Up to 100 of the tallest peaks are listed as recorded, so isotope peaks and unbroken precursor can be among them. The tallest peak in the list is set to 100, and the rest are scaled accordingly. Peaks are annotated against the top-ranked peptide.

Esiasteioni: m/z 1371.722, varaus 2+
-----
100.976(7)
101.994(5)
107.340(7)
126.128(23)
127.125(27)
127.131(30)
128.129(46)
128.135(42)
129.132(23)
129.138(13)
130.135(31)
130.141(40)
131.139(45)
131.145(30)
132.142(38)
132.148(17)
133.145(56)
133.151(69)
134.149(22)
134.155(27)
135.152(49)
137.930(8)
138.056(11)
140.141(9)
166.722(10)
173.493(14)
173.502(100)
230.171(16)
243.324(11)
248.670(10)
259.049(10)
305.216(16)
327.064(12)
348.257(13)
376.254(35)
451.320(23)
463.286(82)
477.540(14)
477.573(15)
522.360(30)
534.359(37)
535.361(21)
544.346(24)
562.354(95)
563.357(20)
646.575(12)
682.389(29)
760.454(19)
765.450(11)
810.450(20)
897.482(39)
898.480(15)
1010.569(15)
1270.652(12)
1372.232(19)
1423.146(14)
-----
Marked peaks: 451.320 (y1 +K[TMTpro]), 522.360 (y2 +A), 682.389 (y3 +C[Carbamidomethyl]), 810.450 (y4 +Q), 897.482 (y5 +S), 1010.569 (y6 +L), 376.254 (b1 +[TMTpro]-A), 463.286 (b2 +S), 562.354 (b3 +V), 760.454 (b5 +PT), 544.346 (b3-H2O), 348.257 (a1), 534.359 (a3), 305.216 (cleaved tag), 126.128 (tag reporter), 127.125 (tag reporter), 127.131 (tag reporter), 128.129 (tag reporter), 128.135 (tag reporter), 129.132 (tag reporter), 129.138 (tag reporter), 130.135 (tag reporter), 130.141 (tag reporter), 131.139 (tag reporter), 131.145 (tag reporter), 132.142 (tag reporter), 132.148 (tag reporter), 133.145 (tag reporter), 133.151 (tag reporter), 134.149 (tag reporter), 134.155 (tag reporter), 135.152 (tag reporter), 535.361 (a3 M+1), 563.357 (b3 M+1), 898.480 (y5 M+1)
Best hit: [TMTpro]-ASVPTIQDQASAMQLSQC[Carbamidomethyl]AK[TMTpro] [0.99]
Theoretical neutral mass: 2741.4337 Da; Cleavages seen: 10 of 19; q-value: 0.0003; Protein's organism: Mus musculus; Observed mass: 2741.429 Da

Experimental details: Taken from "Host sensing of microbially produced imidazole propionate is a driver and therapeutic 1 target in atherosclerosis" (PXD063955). Sample species: Mus musculus. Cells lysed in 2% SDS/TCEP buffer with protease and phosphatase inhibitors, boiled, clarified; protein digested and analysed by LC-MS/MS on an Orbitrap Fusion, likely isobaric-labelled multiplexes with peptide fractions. Digestion protease: trypsin. Acquired on Orbitrap Fusion with HCD.